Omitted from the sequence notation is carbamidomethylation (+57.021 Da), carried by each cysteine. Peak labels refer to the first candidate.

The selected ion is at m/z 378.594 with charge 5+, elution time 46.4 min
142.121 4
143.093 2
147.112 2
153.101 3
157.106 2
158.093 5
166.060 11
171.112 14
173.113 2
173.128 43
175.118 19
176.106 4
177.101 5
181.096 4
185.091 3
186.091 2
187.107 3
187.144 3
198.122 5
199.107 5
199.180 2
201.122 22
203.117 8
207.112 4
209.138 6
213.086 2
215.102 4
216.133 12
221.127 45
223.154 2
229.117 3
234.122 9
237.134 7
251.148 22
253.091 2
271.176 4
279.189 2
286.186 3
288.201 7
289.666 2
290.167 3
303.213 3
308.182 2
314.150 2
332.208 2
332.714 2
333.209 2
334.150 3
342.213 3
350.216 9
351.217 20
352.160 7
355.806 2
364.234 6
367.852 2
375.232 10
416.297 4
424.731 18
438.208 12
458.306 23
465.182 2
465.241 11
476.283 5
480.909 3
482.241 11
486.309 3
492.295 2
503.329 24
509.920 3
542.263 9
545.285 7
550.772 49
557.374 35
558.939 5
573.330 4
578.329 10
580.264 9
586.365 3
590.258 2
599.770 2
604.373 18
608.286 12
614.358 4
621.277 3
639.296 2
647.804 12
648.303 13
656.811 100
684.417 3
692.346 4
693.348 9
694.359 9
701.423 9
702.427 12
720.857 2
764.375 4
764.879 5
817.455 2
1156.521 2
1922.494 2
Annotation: 175.118 y1+, 288.201 y2+, 545.285 y4+, 692.346 y5+, 424.731 y6++, 482.241 y7++, 550.772 y8++, 608.286 y9++, 656.811 y10++, 438.208 y10+++, 720.857 y11++, 480.909 y11+++, 764.375 y12++, 509.920 y12+++, 558.939 y13+++, 157.106 y1-H2O+, 158.093 y1-NH3+, 271.176 y2-NH3+, 542.263 y8-NH3++, 599.770 y9-NH3++, 647.804 y10-H2O++, 648.303 y10-NH3++, 187.144 a2+, 764.879 y12++ isotope
Best hit: LTFSKPDHDRFPCLR
Confidence: very high, 99%
Competing matches: none close
Chemical formula: C84H129N25O23S | Monoisotopic mass: 1887.9414 Da | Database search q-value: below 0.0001 | From protein: 1-deoxy-D-xylulose 5-phosphate reductoisomerase (dxr, A0A0K2GA35) | Protein's organism: Nitrospira moscoviensis | Measured neutral mass: 1887.934 Da | Order not fixed by the main ion series: L1-T2, P12-C13
Likely co-fragmented peptide: IIHVDIDPTSIRK (4+), giving 147.112 y1+, 303.213 y2+, 364.234 b3+, 416.297 y3+, 503.329 y4+, 578.329 b5+, 604.373 y5+, 701.423 y6+

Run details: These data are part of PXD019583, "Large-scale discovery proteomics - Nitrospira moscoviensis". organism=Nitrospira moscoviensis. The sample: run type: fraction series; strain: M-1; genome: NZ_CP011801.1; material: cells; medium: NOB mineral salts medium with nitrite; setting: membrane bioreactor, steady state; extract: soluble protein fraction, high pH reversed-phase fractionated; fraction: high pH fraction 6. The proteins underwent trypsin digestion. MS instrument: Q Exactive.